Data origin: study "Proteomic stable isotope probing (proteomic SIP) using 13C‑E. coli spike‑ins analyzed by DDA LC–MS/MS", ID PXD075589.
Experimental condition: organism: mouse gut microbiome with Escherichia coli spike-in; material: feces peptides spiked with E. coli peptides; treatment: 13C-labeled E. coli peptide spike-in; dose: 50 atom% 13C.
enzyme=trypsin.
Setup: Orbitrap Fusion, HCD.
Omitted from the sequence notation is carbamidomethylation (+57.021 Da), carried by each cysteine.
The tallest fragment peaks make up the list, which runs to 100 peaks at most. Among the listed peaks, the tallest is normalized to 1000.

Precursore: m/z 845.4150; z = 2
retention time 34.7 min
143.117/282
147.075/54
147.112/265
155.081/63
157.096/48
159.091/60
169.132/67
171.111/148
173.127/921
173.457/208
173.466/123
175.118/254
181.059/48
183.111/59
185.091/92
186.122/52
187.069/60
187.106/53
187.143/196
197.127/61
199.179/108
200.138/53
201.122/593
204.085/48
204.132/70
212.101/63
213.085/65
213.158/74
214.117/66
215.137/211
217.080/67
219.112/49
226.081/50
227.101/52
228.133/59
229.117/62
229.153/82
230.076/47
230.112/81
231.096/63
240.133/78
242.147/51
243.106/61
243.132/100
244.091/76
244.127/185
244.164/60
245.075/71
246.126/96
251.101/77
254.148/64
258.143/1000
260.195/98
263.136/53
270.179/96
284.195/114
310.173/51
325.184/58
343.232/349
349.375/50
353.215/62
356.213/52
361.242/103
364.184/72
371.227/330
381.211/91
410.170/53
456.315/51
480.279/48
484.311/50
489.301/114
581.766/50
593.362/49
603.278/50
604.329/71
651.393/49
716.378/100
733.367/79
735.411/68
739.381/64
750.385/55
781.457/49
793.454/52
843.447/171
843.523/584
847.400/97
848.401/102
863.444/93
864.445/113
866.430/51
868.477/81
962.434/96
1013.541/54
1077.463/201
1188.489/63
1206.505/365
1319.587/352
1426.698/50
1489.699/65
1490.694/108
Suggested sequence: TVGIIEDNDEDQTIK
How sure: 99%
Next best: n/a
Mods: none; Elemental formula: C70H116N18O30; Monoisotopic mass: 1688.8105 Da; Precursor error: +2.9 ppm; Share of listed intensity explained: 59%; Bond coverage: 13 of 14
Fragment ions:
147.112,y1
260.195,y2
361.242,y3
489.301,y4
604.329,y5
733.367,y6
848.401,y7
962.434,y8
1077.463,y9
1206.505,y10
1319.587,y11
1489.699,y13
201.122,b2
258.143,b3
371.227,b4
484.311,b5
343.232,y3-H2O
1188.489,y10-H2O
183.111,b2-H2O
240.133,b3-H2O
353.215,b4-H2O
173.127,a2
456.315,a5
143.117,internal-GI-CO
157.096,internal-VG
171.111,internal-GI
187.143,internal-TI-CO
197.127,internal-TI-H2O
212.101,internal-QT-H2O
215.137,internal-TI
217.080,internal-ED-CO
230.076,internal-DN
230.112,internal-QT
243.132,internal-IE
244.091,internal-DQ
245.075,internal-ED
270.179,internal-VGI
284.195,internal-GII
356.213,internal-IIE
1490.694,y13 iso1